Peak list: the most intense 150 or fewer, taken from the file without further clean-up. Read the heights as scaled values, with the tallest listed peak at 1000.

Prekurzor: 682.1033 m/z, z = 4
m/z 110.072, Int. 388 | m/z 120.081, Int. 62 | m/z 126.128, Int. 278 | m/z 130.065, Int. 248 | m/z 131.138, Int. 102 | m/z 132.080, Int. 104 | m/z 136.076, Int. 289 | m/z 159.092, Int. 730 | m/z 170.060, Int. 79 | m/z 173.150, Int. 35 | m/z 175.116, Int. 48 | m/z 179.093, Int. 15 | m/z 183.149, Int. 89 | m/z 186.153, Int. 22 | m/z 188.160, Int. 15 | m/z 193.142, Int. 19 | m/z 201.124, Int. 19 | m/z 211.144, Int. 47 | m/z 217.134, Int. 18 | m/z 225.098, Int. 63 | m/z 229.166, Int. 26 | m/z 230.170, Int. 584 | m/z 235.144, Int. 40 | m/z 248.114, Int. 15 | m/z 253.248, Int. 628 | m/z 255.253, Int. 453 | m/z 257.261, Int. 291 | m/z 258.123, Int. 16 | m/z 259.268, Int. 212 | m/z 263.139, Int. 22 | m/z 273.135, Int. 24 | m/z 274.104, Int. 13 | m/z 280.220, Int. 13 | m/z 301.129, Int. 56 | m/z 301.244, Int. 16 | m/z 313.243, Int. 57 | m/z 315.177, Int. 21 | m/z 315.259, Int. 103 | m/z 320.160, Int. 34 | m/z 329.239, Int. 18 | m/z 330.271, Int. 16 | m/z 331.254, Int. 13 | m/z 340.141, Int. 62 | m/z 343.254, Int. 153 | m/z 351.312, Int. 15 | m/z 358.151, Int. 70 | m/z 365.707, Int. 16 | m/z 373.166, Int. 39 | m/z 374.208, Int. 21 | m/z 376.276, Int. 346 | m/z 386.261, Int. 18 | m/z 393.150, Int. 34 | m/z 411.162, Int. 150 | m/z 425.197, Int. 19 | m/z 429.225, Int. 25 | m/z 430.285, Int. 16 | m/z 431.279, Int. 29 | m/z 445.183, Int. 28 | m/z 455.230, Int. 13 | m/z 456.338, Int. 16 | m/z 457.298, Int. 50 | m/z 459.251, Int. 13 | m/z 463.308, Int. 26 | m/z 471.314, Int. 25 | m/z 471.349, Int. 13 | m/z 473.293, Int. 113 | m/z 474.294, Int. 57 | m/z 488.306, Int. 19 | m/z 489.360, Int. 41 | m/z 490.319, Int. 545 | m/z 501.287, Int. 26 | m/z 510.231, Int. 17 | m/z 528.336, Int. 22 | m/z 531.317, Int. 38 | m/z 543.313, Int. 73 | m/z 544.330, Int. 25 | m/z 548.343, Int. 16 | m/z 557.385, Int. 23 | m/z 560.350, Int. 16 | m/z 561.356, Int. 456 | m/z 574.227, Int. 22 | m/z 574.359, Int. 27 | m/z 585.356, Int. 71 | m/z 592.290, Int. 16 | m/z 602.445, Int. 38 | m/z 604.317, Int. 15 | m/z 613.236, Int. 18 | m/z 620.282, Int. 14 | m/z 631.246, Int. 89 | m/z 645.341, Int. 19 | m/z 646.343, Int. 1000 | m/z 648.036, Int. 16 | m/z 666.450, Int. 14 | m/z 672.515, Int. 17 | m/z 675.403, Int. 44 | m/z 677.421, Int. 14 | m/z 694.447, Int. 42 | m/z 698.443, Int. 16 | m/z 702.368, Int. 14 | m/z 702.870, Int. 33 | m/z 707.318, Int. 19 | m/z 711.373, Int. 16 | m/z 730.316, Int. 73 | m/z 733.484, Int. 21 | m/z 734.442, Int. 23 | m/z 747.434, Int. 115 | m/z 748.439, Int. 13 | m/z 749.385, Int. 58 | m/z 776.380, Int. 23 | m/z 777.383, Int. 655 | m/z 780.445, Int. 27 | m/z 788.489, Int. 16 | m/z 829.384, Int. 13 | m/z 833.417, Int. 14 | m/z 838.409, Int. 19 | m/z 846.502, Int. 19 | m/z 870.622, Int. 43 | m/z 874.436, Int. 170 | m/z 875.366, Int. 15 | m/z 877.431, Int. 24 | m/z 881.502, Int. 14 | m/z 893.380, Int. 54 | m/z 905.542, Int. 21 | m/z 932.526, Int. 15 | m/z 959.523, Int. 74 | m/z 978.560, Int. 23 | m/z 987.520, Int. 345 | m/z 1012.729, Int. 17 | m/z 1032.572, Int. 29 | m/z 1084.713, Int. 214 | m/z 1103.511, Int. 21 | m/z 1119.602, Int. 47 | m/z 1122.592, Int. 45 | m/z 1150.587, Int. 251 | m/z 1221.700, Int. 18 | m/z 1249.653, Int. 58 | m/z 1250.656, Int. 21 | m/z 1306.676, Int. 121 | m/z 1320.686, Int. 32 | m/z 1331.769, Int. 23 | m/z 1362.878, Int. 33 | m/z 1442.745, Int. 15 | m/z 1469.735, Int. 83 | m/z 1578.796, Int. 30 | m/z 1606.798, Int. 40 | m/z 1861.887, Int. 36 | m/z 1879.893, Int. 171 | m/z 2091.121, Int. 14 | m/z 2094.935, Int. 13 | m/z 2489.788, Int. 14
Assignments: 376.276 is y1, 490.319 is y2, 561.356 is y3, 747.434 is y4, 846.502 is y5, 1032.572 is y7, 1119.602 is y8, 343.254 is b1, 531.317 is b3, 646.343 is b4, 777.383 is b5, 874.436 is b6, 987.520 is b7, 1150.587 is b8, 1249.653 is b9, 1306.676 is b10, 1469.735 is b11, 1606.798 is b12, 1879.893 is b15, 473.293 is y2-NH3, 544.330 is y3-NH3, 365.707 is y4-NH3^2+, 838.409 is b13-H2O^2+, 1861.887 is b15-H2O, 315.259 is a1, 749.385 is a5, 959.523 is a7, 1122.592 is a8, 1578.796 is a12, 183.149 is internal PI-CO, 211.144 is internal PI, 225.098 is internal HS, 235.144 is internal YV-CO, 258.123 is internal WA, 263.139 is internal YV, 273.135 is internal YH-CO, 274.104 is internal SAD, 301.129 is internal YH, 320.160 is internal YVG, 358.151 is internal GYH, 374.208 is internal PIY, 411.162 is internal HSAD, 445.183 is internal GYHS, 110.072 is immonium H, 136.076 is immonium Y, 159.092 is immonium W, 230.170 is intact tag, 126.128 is reporter, 131.138 is reporter, 474.294 is y2-NH3 isotope, 748.439 is y4 isotope, 1250.656 is b9 isotope
Top candidate: (tmt)-IMGDMPIYVGYHSADVWANK(tmt) - high, 99%
Precursor error: +1.1 ppm | Share of listed intensity explained: 65% | Bonds covered: 17 of 19 | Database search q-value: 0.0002 | Species: Pisum sativum | Observed mass: 2724.384 Da

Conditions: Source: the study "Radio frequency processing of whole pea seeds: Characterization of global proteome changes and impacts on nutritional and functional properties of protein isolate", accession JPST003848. Sample species: Lathyrus oleraceus subsp. oleraceus. enzyme=trypsin. Instrument = Q Exactive.